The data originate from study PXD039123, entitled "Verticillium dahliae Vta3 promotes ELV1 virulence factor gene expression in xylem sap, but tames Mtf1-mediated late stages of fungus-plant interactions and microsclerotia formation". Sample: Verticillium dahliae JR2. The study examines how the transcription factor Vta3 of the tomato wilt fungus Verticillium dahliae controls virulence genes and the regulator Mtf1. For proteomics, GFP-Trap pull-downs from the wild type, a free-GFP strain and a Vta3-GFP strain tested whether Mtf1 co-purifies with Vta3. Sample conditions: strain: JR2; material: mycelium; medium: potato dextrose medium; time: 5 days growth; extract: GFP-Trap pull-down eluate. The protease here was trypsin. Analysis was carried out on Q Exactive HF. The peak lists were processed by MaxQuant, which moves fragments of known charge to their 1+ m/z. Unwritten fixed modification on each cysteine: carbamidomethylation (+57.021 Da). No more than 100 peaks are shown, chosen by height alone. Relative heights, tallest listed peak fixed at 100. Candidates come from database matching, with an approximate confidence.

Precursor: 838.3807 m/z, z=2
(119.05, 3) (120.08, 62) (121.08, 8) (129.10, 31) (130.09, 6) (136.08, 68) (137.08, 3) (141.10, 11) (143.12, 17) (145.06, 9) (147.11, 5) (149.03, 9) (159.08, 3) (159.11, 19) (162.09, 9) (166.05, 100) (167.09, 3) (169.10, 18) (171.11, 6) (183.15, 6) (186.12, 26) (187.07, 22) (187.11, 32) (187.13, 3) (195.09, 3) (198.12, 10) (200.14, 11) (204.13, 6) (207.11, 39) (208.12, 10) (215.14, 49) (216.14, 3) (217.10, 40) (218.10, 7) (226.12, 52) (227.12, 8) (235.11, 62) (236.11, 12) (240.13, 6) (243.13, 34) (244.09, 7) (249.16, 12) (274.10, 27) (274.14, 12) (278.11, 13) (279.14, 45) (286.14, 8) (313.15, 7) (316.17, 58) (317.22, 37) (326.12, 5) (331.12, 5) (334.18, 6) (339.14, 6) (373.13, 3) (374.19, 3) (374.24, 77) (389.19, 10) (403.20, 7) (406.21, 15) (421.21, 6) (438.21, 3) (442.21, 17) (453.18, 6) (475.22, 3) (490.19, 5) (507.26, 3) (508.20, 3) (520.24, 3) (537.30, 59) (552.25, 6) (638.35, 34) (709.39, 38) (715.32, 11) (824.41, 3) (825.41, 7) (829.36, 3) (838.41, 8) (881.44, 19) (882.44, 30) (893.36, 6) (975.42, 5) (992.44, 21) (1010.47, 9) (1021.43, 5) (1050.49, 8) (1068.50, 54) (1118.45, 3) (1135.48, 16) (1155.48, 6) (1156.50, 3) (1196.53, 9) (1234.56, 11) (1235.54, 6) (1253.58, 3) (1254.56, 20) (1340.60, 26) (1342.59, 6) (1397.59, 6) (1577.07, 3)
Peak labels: 136.08 -> Imm-Y, 137.08 -> Imm-Y isotope, 166.05 -> y(1), 215.14 -> a(2), 216.14 -> a(2) isotope, 243.13 -> b(2), 279.14 -> y(2), 339.14 -> internal NSH, 438.21 -> internal SHNV, 442.21 -> y(3), 453.18 -> internal NSHN, 520.24 -> b(4), 829.36 -> p-H2O++, 975.42 -> y(8)-H2O, 1021.43 -> b(8), 1118.45 -> b(9)-NH3, 1135.48 -> b(9), 1234.56 -> b(10), 1397.59 -> b(11)
Leading candidate: LEYNYNSHNVYIM(+15.99) (90%)
Modifications: oxidation on M13 | Elemental formula: C75H106N18O24S | Intensity explained: 23% | Protein match: Green fluorescent protein (GFP, P42212) | Residues: 141-153 | Species: Aequorea victoria | Residues whose order the peaks leave open: L1-E2, Y3-N4, Y5-H8